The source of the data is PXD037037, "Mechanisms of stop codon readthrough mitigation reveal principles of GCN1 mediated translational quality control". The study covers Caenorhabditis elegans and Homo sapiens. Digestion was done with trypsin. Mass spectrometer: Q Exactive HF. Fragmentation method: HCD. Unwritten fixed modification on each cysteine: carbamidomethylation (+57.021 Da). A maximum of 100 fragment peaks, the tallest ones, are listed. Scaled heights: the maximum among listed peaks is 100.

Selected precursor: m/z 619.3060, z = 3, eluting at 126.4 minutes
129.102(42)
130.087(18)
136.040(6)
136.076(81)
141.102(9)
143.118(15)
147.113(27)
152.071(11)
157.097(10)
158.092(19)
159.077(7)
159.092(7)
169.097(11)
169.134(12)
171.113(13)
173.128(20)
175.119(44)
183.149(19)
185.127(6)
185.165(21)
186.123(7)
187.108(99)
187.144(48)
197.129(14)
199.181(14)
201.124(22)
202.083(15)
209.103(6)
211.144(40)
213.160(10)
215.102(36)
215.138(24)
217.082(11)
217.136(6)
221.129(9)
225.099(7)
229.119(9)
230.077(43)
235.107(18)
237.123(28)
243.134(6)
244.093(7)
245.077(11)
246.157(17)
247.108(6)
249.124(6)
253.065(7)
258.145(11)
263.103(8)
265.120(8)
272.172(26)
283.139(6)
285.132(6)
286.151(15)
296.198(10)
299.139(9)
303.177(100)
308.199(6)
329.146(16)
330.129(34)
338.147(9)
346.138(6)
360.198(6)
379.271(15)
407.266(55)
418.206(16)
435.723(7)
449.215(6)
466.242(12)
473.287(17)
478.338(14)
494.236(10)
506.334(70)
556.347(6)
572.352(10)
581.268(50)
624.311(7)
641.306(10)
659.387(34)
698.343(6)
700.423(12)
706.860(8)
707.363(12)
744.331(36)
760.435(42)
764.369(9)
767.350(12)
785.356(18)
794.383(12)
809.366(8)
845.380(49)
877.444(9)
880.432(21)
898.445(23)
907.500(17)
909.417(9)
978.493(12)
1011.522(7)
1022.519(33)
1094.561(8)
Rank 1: GVEAHFGSLLTYYDQR
ID confidence: 99%
Mods: none | Chemical formula: C84H122N22O26 | Monoisotopic mass: 1854.8901 Da | Mass error: +3.3 ppm | Bond coverage: 11 of 15 | Taxon: Caenorhabditis elegans | Neutral mass: 1854.896 Da
Peak assignments:
175.119 y1+
303.177 y2+
418.206 y3+
581.268 y4+
744.331 y5+
845.380 y6+
157.097 b2+
494.236 b5+
641.306 b6+
785.356 b8+
898.445 b9+
1011.522 b10+
158.092 y1-NH3+
286.151 y2-NH3+
767.350 b8-H2O+
880.432 b9-H2O+
1094.561 b11-H2O+
129.102 a2+
258.145 a3+
466.242 a5+
338.147 internal EAH
136.076 imm(Y)